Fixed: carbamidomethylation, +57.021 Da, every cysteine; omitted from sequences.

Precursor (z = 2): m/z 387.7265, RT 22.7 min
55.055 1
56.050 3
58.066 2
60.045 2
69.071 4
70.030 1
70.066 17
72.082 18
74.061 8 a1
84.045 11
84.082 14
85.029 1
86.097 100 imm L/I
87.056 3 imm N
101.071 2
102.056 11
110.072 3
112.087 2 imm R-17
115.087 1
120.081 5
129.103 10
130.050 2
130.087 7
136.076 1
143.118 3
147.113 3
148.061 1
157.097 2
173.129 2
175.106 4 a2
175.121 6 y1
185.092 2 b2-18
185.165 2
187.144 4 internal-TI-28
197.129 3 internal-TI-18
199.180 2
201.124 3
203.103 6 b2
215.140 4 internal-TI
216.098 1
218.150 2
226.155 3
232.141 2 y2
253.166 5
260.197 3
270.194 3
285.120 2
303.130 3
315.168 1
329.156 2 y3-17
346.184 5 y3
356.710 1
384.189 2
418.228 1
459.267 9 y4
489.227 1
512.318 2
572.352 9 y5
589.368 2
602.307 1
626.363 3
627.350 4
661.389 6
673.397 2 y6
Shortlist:
1. TTILNGR, very high, 99%
Modified residues: none
Calculated mass: 773.4396 Da
Mass error: -1.4 ppm
Matched intensity: 48%

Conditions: Digest: trypsin. Spectra were recorded on Q Exactive HF using HCD fragmentation.